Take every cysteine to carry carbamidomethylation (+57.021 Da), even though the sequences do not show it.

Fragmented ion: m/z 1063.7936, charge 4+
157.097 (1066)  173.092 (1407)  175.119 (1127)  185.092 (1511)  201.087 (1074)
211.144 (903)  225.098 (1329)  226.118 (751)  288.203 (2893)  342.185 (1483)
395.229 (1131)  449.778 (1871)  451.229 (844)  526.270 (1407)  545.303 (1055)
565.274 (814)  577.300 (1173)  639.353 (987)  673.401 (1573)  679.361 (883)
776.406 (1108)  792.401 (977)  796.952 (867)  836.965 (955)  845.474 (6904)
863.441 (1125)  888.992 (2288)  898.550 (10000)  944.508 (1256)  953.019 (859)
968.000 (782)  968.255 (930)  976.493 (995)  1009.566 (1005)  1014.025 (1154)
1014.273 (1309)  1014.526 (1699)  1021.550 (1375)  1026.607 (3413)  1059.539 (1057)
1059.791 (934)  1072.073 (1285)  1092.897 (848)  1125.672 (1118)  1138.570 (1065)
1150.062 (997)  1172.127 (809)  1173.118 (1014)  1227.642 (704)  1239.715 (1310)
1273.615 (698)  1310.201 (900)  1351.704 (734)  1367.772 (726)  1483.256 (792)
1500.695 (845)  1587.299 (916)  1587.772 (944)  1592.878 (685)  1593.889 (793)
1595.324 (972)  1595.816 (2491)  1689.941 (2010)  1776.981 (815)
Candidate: EAPSPLMIHSPQMSQFQSLTHQSPPQQNVQPKKQELR
Match confidence: 99%
Elemental formula: C184H295N55O57S2
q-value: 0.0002
Source protein: Bromodomain-containing protein 4 (BRD4, O60885)
Location: 1061-1097
Measured neutral mass: 4251.145 Da
Ions assigned: y1 at 175.119, y2 at 288.203, y4 at 545.303, y5 at 673.401, y7 at 898.550, y7++ at 449.778, y8 at 1026.607, y9 at 1125.672, y10 at 1239.715, y11 at 1367.772, y13 at 1592.878, y13++ at 796.952, y14 at 1689.941, y14++ at 845.474, y15 at 1776.981, y15++ at 888.992, y16++ at 953.019, y17++ at 1021.550, y18++ at 1072.073, y20++ at 1172.127, y27++ at 1595.324, y28+++ at 1092.897, y29+++ at 1138.570, b2 at 201.087, b9 at 976.493, y8-NH3 at 1009.566, y14-NH3++ at 836.965, y16-NH3++ at 944.508, y21-NH3++ at 1227.642, b6-H2O at 577.300, a2 at 173.092, precursor-NH3++++ at 1059.539, internal PS-CO at 157.097, internal PS at 185.092, internal PL at 211.144, internal HS at 225.098, internal PQ at 226.118, internal PLM at 342.185, internal PSPL at 395.229, internal PPQQ at 451.229, internal PSPLM at 526.270, internal PPQQN at 565.274, internal PSPLMI at 639.353, internal PLMIHS at 679.361, precursor-NH3++++ isotope at 1059.791, y13 isotope at 1593.889, y27++ isotope at 1595.816

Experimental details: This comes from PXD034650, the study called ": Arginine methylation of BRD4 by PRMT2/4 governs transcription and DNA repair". Taxonomy: Homo sapiens. Recorded for this sample: strain: HEK293T; material: Myc-BRD4 immunoprecipitate gel band; genotype: overexpression of Myc-BRD4. The protein sample was treated with trypsin for digestion. Instrument used: Orbitrap Fusion Lumos. Fragmentation used: HCD.